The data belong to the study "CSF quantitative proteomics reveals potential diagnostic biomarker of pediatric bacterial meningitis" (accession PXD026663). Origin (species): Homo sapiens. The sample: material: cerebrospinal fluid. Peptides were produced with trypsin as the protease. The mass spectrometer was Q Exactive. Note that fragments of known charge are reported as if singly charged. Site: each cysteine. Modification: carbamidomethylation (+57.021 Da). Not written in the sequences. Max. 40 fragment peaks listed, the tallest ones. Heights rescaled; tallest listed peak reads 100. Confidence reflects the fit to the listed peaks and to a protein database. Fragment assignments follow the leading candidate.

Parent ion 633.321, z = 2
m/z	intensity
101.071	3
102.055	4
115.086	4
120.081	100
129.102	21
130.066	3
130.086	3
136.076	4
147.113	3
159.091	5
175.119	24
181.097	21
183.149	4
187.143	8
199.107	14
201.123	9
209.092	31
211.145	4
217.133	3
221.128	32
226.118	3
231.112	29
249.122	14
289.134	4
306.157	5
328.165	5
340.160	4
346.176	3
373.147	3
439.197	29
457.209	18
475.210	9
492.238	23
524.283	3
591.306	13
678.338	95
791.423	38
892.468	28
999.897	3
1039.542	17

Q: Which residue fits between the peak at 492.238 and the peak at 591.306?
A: A gap of 99.068 fits valine (V), residue mass 99.068.

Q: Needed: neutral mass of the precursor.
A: Mass (neutral) 1264.627 Da, computed as (m/z − 1.00728) × 2.

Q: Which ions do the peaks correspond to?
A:
175.119  y1+
306.157  y2+
492.238  y3+
591.306  y4+
678.338  y5+
791.423  y6+
892.468  y7+
1039.542  y8+
289.134  y2-NH3+
209.092  b2-H2O+
457.209  b4-H2O+
102.055  a1+
199.107  a2+
346.176  a3+
201.123  IS internal
221.128  FT-CO internal
231.112  FT-H2O internal
249.122  FT internal
120.081  imm F
159.091  imm W

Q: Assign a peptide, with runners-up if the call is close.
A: EPFTISVWMR
Probability correct: 99%

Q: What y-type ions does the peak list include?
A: y1, y2, y3, y4, y5, y6, y7 and y8.

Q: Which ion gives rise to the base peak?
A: m/z 120.081 = imm F; the immonium ion of phenylalanine.

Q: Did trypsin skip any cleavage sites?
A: None were missed.

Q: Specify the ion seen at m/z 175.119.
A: m/z 175.119: y1+, the last residue (R), charge 1+.